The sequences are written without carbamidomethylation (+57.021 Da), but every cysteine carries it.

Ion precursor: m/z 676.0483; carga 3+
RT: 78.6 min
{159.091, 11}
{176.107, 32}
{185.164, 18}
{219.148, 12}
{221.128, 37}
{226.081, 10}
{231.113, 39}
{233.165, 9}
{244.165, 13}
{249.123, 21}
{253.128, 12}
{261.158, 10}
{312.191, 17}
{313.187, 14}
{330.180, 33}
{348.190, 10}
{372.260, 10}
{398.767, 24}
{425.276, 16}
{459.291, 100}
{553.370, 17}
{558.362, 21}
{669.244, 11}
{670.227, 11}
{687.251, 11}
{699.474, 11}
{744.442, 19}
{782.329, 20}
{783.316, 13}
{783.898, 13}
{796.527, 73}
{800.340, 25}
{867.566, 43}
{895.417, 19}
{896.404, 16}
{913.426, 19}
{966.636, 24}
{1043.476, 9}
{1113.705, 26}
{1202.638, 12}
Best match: QNEEGEIIFVAPTLLKPK
Confidence: confident, 99%
Modifications: none
Elemental formula: C93H152N22O28
Monoisotopic mass: 2025.1146 Da
Mass error: +4.2 ppm
Explained intensity: 53%
Cleavages seen: 9 of 17
From protein: Glucose-methanol-choline oxidoreductase N-terminal domain-containing protein (A0A7M7IUA2)
Position in protein: 527-544
Organism: Nasonia vitripennis
Precursor neutral mass: 2025.123 Da
Residues whose order the peaks leave open: Q1-E6, T13-L15, P17-K18
Ion assignments:
mz,ion
226.081,b(2)-NH3
233.165,internal-IF-CO
244.165,y(2)
261.158,internal-IF
312.191,internal-PTL
372.260,y(3)
398.767,y(7)^2+
425.276,internal-PTLL
553.370,internal-PTLLK
669.244,b(6)-H2O
670.227,b(6)-NH3
687.251,b(6)
699.474,y(6)
782.329,b(7)-H2O
783.316,b(7)-NH3
796.527,y(7)
800.340,b(7)
867.566,y(8)
895.417,b(8)-H2O
896.404,b(8)-NH3
913.426,b(8)
966.636,y(9)
1043.476,b(9)-NH3
1113.705,y(10)
Likely co-fragmented peptide: FTVIFDTGSSNLWVPSKK (3+, m/z 676.03): b(2) 249.123, b(3) 348.190, y(4) 459.291, y(5) 558.362, y(6) 744.442

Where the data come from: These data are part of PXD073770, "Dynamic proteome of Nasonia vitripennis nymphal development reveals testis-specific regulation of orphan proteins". The sample is from Nasonia vitripennis. The proteins had been digested by trypsin. Acquisition was done on Q Exactive HF.